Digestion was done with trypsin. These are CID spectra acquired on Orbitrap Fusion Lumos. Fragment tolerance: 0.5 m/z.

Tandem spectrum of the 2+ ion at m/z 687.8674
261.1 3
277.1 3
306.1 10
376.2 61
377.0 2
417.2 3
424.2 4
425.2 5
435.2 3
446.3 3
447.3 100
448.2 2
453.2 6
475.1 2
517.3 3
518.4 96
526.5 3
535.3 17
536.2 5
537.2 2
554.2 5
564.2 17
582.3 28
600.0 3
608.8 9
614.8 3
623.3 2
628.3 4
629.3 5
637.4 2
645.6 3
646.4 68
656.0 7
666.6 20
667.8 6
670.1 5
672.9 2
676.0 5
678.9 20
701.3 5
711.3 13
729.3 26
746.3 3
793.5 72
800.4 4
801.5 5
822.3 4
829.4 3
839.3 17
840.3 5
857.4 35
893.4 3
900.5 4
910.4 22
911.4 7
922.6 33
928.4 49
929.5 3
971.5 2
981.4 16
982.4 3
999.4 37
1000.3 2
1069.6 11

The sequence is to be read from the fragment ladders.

From precursor m/z 687.8674 and charge 2+, the neutral mass comes to 1373.720 Da.

The y series goes from the C-terminus, and its starting value is water plus a proton (19.018):
y1 376.2: +357.2 = K(+229.16)
y2 447.3: +71.1 = A
y3 518.4: +71.1 = A
y4 646.4: +128.0 = Q
y5 793.5: +147.1 = F
y6 922.6: +129.1 = E
y7 1069.6: +147.0 = F
MH+ exceeds the last y ion by 305.1, corresponding to a stretch of undetermined residues

Here is the b series, read from the N-terminus and starting from a proton (1.007):
b? 306.1: +305.1 = a stretch of undetermined residues
b? 453.2: +147.1 = F
b? 582.3: +129.1 = E
b? 729.3: +147.0 = F
b? 857.4: +128.1 = Q
b? 928.4: +71.0 = A
b? 999.4: +71.0 = A
Difference between MH+ less water and the last b ion: 357.3 = K(+229.16)

Result: {305.1}FEFQAAK[TMT6plex], incomplete where a mass is shown.

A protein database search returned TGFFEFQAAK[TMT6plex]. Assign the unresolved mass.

Gap 305.1 -> TGF (305.138)
The whole peptide comes to 1373.718 Da, against 1373.720 measured.

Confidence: 99%
Interpreted peaks: 447.3: y2, 518.4: y3, 793.5: y5, 646.4: y4, 376.2: y1, 928.4: b8, 999.4: b9, 857.4: b7, 922.6: y6, 582.3: b5, 729.3: b6, 910.4: b8-H2O, 678.9: parent-H2O²⁺, 564.2: b5-H2O, 535.3: y7²⁺, 839.3: b7-H2O, 981.4: b9-H2O, 711.3: b6-H2O, 1069.6: y7, 306.1: b3, 608.8: y8²⁺, 453.2: b4, 425.2: a4, 701.3: a6, 435.2: b4-H2O, 829.4: a7, 929.5: b8 iso1, 1000.3: b9 iso1, 637.4: y9²⁺, 971.5: a9, 448.2: y2 iso1